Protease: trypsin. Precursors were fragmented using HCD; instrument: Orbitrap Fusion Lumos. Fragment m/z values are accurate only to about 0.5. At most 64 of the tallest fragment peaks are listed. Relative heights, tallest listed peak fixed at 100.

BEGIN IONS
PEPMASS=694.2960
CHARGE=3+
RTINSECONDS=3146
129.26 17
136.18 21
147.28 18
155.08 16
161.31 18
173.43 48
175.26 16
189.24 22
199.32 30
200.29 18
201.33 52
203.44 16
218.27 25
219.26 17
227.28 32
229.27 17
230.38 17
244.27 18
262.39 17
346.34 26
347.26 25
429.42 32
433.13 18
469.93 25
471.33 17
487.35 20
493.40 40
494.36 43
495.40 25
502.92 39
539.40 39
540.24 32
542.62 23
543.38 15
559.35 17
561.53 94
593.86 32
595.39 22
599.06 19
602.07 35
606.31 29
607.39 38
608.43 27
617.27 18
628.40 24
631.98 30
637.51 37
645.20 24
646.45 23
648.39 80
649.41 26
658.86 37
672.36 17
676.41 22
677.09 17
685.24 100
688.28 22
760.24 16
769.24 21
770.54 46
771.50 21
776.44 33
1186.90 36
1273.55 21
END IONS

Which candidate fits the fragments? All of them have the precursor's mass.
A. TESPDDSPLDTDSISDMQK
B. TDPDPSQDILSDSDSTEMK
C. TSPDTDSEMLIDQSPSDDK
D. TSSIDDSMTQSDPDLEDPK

C, sequence TSPDTDSEMLIDQSPSDDK.

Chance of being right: 90%
Assignments: 147.28: y1 +K; 262.39: y2 +D; 561.53: y5 +PSD; 648.39: y6 +S; 776.44: y7 +Q; 502.92: y9²⁺ +ID; 559.35: y10²⁺ +L; 189.24: b2 +TS; 617.27: b6; 539.40: b10²⁺; 129.26: y1-H2O; 244.27: y2-H2O; 161.31: a2; 676.41: a7; 649.41: y6 13C